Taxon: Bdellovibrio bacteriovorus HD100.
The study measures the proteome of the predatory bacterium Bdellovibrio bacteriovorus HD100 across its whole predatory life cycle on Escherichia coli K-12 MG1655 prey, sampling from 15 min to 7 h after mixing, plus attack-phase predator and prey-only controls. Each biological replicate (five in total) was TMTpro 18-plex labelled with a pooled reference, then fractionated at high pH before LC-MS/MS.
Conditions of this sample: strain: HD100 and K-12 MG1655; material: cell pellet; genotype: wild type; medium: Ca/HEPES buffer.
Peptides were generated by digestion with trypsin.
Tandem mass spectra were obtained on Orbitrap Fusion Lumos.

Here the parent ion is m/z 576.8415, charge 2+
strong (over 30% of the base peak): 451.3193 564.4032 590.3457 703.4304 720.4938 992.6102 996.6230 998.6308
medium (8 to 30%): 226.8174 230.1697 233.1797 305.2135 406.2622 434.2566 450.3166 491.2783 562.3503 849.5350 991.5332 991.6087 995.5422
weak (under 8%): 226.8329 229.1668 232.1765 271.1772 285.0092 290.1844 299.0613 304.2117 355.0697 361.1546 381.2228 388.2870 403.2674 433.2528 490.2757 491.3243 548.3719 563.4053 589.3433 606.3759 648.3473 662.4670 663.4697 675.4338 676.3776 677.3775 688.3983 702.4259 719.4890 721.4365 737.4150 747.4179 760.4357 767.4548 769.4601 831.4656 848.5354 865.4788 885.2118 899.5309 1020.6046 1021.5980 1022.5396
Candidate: (+304.21)-TVTMQIR (0.90)
Calculated mass: 1151.6657 Da | Precursor mass error: +2.4 ppm | Matched intensity: 6% | Backbone bonds with an ion: 5 of 6 | Protein's organism: Bdellovibrio bacteriovorus | Order taken from the database: I6-R7
Peak annotations:
648.3473 y5
747.4179 y6
406.2622 b1
606.3759 b3
737.4150 b4
865.4788 b5
271.1772 y2-NH3
305.2135 intact tag